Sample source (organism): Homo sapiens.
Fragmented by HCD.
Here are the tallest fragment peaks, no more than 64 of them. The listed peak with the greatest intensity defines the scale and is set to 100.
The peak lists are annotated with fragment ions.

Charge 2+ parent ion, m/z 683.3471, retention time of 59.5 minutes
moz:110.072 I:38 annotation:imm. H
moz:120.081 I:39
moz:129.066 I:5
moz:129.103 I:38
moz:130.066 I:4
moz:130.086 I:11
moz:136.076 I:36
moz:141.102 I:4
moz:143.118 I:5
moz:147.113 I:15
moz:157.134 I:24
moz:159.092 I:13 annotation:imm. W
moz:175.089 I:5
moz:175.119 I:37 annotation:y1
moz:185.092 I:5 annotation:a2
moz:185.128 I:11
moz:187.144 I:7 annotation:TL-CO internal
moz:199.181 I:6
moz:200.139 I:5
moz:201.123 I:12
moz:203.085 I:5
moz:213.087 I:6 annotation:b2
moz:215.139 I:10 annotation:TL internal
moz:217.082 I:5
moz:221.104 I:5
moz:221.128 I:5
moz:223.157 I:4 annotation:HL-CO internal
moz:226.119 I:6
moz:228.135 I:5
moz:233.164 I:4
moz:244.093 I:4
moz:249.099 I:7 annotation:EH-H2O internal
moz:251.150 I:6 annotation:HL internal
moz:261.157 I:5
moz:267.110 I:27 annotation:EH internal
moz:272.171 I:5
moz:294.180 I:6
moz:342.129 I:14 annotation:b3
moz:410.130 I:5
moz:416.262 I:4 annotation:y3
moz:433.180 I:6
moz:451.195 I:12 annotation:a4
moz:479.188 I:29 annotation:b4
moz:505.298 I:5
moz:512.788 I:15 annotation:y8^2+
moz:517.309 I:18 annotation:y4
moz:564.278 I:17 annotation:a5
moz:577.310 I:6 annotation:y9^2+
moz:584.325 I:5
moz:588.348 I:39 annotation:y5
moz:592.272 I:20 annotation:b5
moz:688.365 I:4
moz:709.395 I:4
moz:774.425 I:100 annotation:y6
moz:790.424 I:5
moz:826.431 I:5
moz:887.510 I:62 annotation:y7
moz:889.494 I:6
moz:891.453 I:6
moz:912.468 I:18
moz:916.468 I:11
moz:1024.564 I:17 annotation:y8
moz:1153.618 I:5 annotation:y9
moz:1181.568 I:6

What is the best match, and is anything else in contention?
PDEHLWATLQR
Confidence in the match: near certain, 99%

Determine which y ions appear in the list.
y1, y3, y4, y5, y6, y7, y8 and y9.

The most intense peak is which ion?
Peak at m/z 774.425, assigned y6: the last 6 residues (WATLQR), charge 1+.

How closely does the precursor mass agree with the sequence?
Calculated m/z: 683.3491; error: -3.0 ppm.